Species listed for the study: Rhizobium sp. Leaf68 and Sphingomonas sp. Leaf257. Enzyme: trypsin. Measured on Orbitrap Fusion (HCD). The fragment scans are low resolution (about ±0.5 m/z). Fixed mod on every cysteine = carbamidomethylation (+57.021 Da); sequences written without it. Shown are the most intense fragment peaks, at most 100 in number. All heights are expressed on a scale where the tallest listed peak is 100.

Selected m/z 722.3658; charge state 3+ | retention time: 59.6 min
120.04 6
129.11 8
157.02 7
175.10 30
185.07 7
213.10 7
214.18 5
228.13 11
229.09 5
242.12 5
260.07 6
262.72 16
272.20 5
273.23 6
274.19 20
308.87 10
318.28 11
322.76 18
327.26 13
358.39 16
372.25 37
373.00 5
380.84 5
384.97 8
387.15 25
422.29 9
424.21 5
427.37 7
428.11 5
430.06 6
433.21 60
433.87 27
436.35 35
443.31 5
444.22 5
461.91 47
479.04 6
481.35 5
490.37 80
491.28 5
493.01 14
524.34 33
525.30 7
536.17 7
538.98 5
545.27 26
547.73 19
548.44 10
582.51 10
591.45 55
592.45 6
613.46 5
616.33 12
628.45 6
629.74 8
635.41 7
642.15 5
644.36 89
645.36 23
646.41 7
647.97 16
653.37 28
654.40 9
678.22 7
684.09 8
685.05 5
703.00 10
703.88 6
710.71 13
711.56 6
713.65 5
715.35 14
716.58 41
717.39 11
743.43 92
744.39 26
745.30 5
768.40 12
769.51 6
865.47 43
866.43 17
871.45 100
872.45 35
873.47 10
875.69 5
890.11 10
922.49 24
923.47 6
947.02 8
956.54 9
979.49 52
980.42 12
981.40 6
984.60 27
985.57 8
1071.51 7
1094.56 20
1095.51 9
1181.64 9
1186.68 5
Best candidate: DRLCVVQLSDGGPDEHLVR (prob. 99%)
Mods: only the fixed ones
Formula: C90H149N29O31S
Calculated monoisotopic mass: 2164.0695 Da
Bonds covered: 16 of 18
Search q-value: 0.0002
Neutral mass: 2164.076 Da
Peak labels:
- 175.10: y1
- 274.19: y2
- 387.15: y3
- 524.34: y4
- 262.72: y4(2+)
- 653.37: y5
- 768.40: y6
- 865.47: y7
- 433.21: y7(2+)
- 922.49: y8
- 461.91: y8(2+)
- 979.49: y9
- 490.37: y9(2+)
- 1094.56: y10
- 547.73: y10(2+)
- 1181.64: y11
- 591.45: y11(2+)
- 647.97: y12(2+)
- 272.20: b2
- 545.27: b4
- 273.23: b4(2+)
- 644.36: b5
- 322.76: b5(2+)
- 743.43: b6
- 372.25: b6(2+)
- 871.45: b7
- 436.35: b7(2+)
- 984.60: b8
- 493.01: b8(2+)
- 1071.51: b9
- 1186.68: b10
- 890.11: b16(2+)
- 635.41: y5-H2O
- 582.51: y11-H2O(2+)
- 703.00: y13-H2O(2+)
- 616.33: a5
- 956.54: a8
- 327.26: y5(2+) or y9(3+)
- 716.58: precursor-H2O(3+)
- 525.30: y4 iso1
- 645.36: b5 iso1
- 654.40: y5 iso1
- 744.39: b6 iso1
- 769.51: y6 iso1
- 866.43: y7 iso1
- 872.45: b7 iso1
- 923.47: y8 iso1
- 980.42: y9 iso1
- 985.57: b8 iso1
- 1095.51: y10 iso1